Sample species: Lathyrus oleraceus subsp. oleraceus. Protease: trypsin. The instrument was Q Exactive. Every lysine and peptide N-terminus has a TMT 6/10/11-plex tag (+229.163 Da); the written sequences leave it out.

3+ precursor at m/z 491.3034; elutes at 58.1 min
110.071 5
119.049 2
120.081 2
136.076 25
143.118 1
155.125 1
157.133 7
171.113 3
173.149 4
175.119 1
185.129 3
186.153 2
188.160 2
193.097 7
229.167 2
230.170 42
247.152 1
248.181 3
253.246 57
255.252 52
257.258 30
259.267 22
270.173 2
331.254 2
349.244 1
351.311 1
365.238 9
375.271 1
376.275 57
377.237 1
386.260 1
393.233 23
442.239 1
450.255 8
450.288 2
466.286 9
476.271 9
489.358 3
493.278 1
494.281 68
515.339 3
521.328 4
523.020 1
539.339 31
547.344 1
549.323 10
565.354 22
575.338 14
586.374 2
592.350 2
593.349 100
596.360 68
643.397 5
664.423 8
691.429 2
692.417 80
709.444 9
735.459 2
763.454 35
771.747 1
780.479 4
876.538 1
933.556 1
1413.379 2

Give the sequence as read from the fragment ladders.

The precursor, m/z 491.3034 with charge state 3+, has neutral mass 1470.888 Da.

y ladder from the C-terminus, baseline water + proton = 19.018:
y1 376.275: +357.257 = K(+229.16)
y2 539.339: +163.064 = Y
y3 596.360: +57.021 = G
y4 709.444: +113.084 = L/I
y5 780.479: +71.035 = A
Taking the last y ion from MH+ leaves 691.42 = a gap (residues unknown)

b series, reading in from the N-terminus, initial value a proton (1.007):
b1 393.233: +392.226 = Y with the terminal +229.16
b2 494.281: +101.048 = T
b3 593.349: +99.068 = V
b4 692.417: +99.068 = V
b5 763.454: +71.037 = A
b6 876.538: +113.084 = L/I
b7 933.556: +57.018 = G
Taking water and the last b ion from MH+ leaves 520.33 = a mass that would fit K(+229.16) + Y

YTVVALGYK matches; calculated mass 1470.885 Da. Telling L from I takes more than these masses.

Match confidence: near certain
Peak labels: y1 = 376.28, y2 = 539.34, y2++ = 270.17, y3 = 596.36, y4 = 709.44, y5 = 780.48, b1 = 393.23, b2 = 494.28, b3 = 593.35, b4 = 692.42, b5 = 763.45, b6 = 876.54, b7 = 933.56, y2-H2O = 521.33, y4-H2O = 691.43, b2-H2O = 476.27, b3-H2O = 575.34, a1 = 365.24, a2 = 466.29, a3 = 565.35, a4 = 664.42, a5 = 735.46, int(VA-CO) = 143.12, int(AL-CO) = 157.13, int(VA) = 171.11, int(AL) = 185.13, Imm-Y = 136.08, intact tag = 230.17